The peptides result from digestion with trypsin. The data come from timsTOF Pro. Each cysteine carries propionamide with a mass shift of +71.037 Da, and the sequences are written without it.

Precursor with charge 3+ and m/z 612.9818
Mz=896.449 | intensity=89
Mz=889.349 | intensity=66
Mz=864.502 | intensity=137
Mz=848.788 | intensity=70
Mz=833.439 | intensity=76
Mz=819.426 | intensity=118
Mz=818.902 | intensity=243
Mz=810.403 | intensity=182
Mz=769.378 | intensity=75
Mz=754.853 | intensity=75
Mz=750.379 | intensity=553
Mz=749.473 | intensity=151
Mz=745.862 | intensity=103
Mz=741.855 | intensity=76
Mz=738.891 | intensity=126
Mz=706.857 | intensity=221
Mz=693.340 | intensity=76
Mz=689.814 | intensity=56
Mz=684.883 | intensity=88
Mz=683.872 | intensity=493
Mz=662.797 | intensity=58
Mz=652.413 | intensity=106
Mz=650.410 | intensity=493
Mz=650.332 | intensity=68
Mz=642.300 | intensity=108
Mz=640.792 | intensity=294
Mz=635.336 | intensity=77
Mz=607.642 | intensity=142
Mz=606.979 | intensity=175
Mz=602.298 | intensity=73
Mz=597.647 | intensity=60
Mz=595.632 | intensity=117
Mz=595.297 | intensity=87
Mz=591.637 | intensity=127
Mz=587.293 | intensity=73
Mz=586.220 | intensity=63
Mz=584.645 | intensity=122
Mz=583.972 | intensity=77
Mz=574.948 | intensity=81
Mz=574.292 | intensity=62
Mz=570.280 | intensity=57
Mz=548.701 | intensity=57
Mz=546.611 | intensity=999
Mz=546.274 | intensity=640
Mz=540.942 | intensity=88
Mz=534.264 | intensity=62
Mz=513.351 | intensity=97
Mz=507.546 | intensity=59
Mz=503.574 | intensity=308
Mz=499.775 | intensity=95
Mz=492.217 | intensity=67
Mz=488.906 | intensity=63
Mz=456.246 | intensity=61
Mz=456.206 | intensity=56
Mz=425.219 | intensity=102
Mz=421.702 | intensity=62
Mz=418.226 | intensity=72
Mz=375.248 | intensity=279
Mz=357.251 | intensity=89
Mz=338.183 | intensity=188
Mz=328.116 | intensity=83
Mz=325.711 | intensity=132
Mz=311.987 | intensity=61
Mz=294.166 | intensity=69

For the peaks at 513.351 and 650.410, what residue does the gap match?
Gap of 137.059 observed, consistent with residue mass 137.059 for histidine (H).

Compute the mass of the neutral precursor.
1835.924 Da [(m/z − 1.00728) × 3].

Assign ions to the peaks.
y13(3+) 13C 546.611
y13(3+) 546.274
y12(2+) 750.379
y5 650.410
y6(2+) 375.248
y13(2+) 818.902
y11(2+) 706.857
b3 338.183
y13-17(2+) 810.403
p-18(3+) 606.979
y6 749.473
y7 864.502
y5(2+) 325.711
b4 425.219
y4 513.351
y3 357.251
y14(3+) 583.972
y12-17(2+) 741.855
b11(2+) 662.797

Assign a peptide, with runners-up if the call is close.
SLHSLCSCDVHRPLK
Confidence in the match: 0.99
Not ruled out: none found